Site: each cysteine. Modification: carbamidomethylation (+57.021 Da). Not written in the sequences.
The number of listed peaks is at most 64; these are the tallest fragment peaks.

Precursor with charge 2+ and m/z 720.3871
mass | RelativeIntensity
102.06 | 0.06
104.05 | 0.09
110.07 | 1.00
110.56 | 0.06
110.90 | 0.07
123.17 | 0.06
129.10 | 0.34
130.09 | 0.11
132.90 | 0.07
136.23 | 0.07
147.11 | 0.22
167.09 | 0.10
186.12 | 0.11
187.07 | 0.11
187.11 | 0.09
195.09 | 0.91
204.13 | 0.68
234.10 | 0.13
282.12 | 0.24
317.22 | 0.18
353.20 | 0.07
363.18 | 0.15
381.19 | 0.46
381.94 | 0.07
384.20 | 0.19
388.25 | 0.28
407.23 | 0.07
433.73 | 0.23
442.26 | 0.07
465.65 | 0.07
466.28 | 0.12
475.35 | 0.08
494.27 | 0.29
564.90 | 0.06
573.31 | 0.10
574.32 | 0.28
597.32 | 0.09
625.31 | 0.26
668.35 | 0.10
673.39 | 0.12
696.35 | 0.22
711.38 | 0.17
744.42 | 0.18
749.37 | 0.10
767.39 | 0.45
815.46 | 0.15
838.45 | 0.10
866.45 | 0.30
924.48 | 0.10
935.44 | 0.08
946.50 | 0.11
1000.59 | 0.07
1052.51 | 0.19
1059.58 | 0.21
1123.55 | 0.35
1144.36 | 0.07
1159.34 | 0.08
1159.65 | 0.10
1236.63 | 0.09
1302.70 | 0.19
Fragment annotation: 147.11 -> y(1)+ +K, 204.13 -> y(2)+ +G, 317.22 -> y(3)+ +I, 388.25 -> y(4)+ +A, 574.32 -> y(6)+ +GE, 673.39 -> y(7)+ +V, 744.42 -> y(8)+ +A, 815.46 -> y(9)+ +A, 946.50 -> y(10)+ +M, 1059.58 -> y(11)+ +I, 1302.70 -> y(14)+ +GSV, 195.09 -> b(2)+ +HG, 282.12 -> b(3)+ +S, 381.19 -> b(4)+ +V, 494.27 -> b(5)+ +I, 625.31 -> b(6)+ +M, 696.35 -> b(7)+ +A, 767.39 -> b(8)+ +A, 384.20 -> b(8)++, 866.45 -> b(9)+ +V, 433.73 -> b(9)++, 1052.51 -> b(11)+ +GE, 1123.55 -> b(12)+ +A, 1236.63 -> b(13)+ +I, 129.10 -> y(1)-H2O+, 130.09 -> y(1)-NH3+, 186.12 -> y(2)-H2O+, 187.11 -> y(2)-NH3+, 363.18 -> b(4)-H2O+, 749.37 -> b(8)-H2O+, 167.09 -> a(2)+, 466.28 -> a(5)+, 597.32 -> a(6)+, 668.35 -> a(7)+, 711.38 -> precursor-H2O++, 187.07 -> int(GE), 102.06 -> imm E, 104.05 -> imm M, 110.07 -> imm H
Peptide candidates:
1) HGSVIMAAVGEAIGK | 0.99
Mods: none
Theoretical neutral mass: 1438.7602 Da
Mass error: -0.4 ppm
Backbone bonds with an ion: 13 of 14
Taxon: Sparus aurata
Precursor neutral mass: 1438.760 Da
Residues the ladder does not order: G10-E11

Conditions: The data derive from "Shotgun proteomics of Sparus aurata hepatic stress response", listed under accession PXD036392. The sample under study is from Sparus aurata. Sample details: material: liver; trial: net handling; time: 45 days. Peptides were generated by digestion with trypsin. MS/MS acquired on Q Exactive.